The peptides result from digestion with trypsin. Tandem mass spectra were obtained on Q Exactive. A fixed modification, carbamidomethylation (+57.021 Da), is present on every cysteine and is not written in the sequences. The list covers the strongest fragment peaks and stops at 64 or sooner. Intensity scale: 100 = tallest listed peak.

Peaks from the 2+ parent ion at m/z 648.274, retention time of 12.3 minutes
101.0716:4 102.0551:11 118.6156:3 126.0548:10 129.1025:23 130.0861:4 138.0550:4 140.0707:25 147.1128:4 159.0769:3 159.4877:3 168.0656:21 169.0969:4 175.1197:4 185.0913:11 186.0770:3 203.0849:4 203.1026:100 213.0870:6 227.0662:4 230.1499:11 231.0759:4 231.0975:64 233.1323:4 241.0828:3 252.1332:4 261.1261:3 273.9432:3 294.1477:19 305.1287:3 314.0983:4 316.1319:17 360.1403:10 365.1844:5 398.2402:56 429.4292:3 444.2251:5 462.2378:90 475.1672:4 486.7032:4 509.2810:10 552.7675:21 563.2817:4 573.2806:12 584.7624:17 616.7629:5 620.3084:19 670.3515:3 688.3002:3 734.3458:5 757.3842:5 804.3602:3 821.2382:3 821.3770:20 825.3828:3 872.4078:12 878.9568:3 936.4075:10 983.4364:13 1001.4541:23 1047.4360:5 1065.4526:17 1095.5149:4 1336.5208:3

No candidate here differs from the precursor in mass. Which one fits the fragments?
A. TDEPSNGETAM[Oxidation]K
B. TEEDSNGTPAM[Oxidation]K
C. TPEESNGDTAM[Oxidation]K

B = TEEDSNGTPAM[Oxidation]K.

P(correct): 0.99
Explained peaks: 203.1026 (a2), 462.2378 (y4), 231.0975 (b2), 398.2402 (y4-CH4SO), 129.1025 (y1-H2O), 1001.4541 (y10-CH4SO), 821.3770 (y8), 294.1477 (y2), 620.3084 (y6), 1065.4526 (y10), 316.1319 (internal PAM[Oxidation]), 872.4078 (y9-CH4SO), 230.1499 (y2-CH4SO), 102.0551 (imm. E), 360.1403 (b3), 936.4075 (y9), 213.0870 (b2-H2O), 365.1844 (y3), 757.3842 (y8-CH4SO), 734.3458 (y7), 444.2251 (y4-H2O), 1047.4360 (y10-H2O), 563.2817 (y5), 130.0861 (y1-NH3), 169.0969 (internal PA), 475.1672 (b4), 147.1128 (y1), 670.3515 (y7-CH4SO), 159.0769 (internal GT), 804.3602 (y8-NH3)